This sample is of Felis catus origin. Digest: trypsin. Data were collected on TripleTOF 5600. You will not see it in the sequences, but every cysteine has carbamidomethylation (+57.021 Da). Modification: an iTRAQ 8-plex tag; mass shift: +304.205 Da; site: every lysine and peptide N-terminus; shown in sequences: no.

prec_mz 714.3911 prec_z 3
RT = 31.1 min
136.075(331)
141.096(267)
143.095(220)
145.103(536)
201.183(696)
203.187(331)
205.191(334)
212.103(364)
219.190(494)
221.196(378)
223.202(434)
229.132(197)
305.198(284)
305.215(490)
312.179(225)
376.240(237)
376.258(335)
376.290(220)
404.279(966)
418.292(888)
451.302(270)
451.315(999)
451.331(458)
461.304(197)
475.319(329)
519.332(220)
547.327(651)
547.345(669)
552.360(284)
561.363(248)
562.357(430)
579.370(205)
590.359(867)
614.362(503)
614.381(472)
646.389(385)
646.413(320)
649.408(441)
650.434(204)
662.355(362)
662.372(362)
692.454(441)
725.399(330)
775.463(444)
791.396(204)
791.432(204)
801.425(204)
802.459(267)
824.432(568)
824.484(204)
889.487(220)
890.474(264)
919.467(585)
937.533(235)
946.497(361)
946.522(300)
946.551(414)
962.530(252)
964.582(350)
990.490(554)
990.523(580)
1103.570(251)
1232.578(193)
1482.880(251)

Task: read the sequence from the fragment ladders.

The uncharged mass of the precursor at m/z 714.3911 (3+) is 2140.151 Da.

The y series goes from the C-terminus, and its starting value is water plus a proton (19.018):
y1 451.315: +432.297 = K(+304.21)
y2 579.370: +128.055 = Q
y3 692.454: +113.084 = L/I
Last y -> MH+ (whole peptide): 1448.70 = a stretch of undetermined residues

Stepping through the b ions from the N-terminus, beginning from a proton (1.007):
b1 418.292: +417.285 = L/I with the terminal +304.21
b2 547.345: +129.053 = E
b3 662.372: +115.027 = D
b4 791.396: +129.024 = E
b5 919.467: +128.071 = Q
b6 990.490: +71.023 = A
b7 1103.570: +113.080 = L/I

Across the two ladders, b 1103.570 to the complement of y 692.454: 346.14 = a stretch of undetermined residues

What the steps support is LEDEQAL[gap 346.14]LQK; they leave the rest open. Any L could be I.

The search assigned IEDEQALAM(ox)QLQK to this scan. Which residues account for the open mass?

AM(ox)Q weighs 346.131, for the gap of 346.14.
Whole peptide: calculated 2140.166 Da, measured 2140.151.

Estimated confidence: almost certain, 99%
Assigned peaks:
ion	m/z
y1	451.315
y2	579.370
y3	692.454
b1	418.292
b2	547.345
b3	662.372
b4	791.396
b5	919.467
b6	990.490
b7	1103.570
y2-H2O	561.363
y2-NH3	562.357
a2	519.332